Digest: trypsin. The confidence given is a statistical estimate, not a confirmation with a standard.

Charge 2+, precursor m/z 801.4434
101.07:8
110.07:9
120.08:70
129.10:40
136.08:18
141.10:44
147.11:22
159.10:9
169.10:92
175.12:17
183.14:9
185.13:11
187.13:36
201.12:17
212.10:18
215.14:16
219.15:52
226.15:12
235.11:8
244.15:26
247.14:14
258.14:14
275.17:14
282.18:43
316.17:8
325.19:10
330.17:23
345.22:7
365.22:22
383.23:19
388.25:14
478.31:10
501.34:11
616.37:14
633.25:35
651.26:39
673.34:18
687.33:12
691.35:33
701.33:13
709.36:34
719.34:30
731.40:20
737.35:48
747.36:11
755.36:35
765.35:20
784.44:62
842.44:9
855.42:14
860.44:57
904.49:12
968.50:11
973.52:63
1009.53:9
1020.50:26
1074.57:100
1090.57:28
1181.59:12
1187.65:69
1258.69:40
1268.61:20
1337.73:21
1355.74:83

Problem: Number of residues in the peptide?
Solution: 14 amino acid residues.

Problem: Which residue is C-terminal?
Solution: K, that is, lysine.

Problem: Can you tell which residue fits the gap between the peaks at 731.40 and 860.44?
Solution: Observed difference: 129.04. Matching residue: glutamate (E). Residue mass: 129.04.

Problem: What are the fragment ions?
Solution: y_1 at 147.11, y_2 at 275.17, y_3 at 388.25, y_4 at 501.34, y_5 at 616.37, y_6 at 731.40, y_7 at 860.44, y_8 at 973.52, y_9 at 1074.57, y_10 at 1187.65, y_11 at 1258.69, y_12 at 1355.74, b_2 at 247.14, y_12-H2O at 1337.73, b_9-H2O at 968.50, a_2 at 219.15, int. PAL at 282.18, Q immonium at 101.07, F immonium at 120.08

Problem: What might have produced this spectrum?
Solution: FVPALTIEDDLLQK (confidence 99%)

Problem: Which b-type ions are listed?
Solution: b2.

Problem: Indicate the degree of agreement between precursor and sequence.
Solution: Computed m/z 801.4429, giving +0.6 ppm error.

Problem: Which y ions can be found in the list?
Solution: y1, y2, y3, y4, y5, y6, y7, y8, y9, y10, y11 and y12.

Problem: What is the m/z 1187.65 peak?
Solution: The m/z 1187.65 peak is y_10, meaning the last 10 residues (LTIEDDLLQK), charge 1+.